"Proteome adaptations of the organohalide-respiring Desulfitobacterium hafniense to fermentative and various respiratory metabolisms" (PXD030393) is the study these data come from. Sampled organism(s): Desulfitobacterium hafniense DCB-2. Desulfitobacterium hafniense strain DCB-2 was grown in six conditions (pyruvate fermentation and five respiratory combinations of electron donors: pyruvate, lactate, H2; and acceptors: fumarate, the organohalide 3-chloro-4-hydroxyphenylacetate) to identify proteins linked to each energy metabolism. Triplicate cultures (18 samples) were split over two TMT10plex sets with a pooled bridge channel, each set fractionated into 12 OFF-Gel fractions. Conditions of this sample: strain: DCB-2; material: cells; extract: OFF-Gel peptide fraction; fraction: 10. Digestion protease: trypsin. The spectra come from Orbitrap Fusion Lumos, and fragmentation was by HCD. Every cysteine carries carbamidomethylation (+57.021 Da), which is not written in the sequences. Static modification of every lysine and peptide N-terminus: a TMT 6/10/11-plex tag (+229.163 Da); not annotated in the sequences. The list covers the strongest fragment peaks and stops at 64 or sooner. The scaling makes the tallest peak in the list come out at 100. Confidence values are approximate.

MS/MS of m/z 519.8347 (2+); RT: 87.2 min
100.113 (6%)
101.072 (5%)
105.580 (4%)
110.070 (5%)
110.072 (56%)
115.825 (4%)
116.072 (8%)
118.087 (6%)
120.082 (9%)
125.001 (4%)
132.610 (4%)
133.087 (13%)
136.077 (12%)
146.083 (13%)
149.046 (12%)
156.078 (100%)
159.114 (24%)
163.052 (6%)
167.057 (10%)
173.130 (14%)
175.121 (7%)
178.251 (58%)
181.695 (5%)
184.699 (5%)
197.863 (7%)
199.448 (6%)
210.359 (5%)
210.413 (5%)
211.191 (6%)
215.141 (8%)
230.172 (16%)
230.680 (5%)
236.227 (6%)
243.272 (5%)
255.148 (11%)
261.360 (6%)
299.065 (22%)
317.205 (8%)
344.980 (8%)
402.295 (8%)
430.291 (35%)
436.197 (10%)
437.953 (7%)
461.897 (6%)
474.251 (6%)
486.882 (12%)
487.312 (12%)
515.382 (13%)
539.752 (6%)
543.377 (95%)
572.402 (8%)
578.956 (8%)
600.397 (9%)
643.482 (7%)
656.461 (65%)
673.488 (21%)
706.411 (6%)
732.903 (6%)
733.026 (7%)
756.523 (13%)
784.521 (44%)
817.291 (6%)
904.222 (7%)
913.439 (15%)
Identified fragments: 156.078 y1+ +H; 255.148 y2+ +V; 317.205 b1+ +S; 430.291 b2+ +L; 543.377 b3+ +L; 656.461 b4+ +L; 784.521 b5+ +Q; 402.295 a2+; 515.382 a3+; 756.523 a5+; 101.072 Q immonium; 110.072 H immonium; 230.172 intact tag
First choice: SLLLQVH, probability 0.95
Modifications: only the fixed ones
Backbone bonds with an ion: 6 of 6
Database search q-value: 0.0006
Protein match: YbaK/prolyl-tRNA synthetase associated region (Dhaf_4290, B8FUM5)
Location: 45-51
Protein's organism: Desulfitobacterium hafniense
Measured neutral mass: 1037.655 Da
Termini: one end was not made by the enzyme
Order not shown by the fragments: none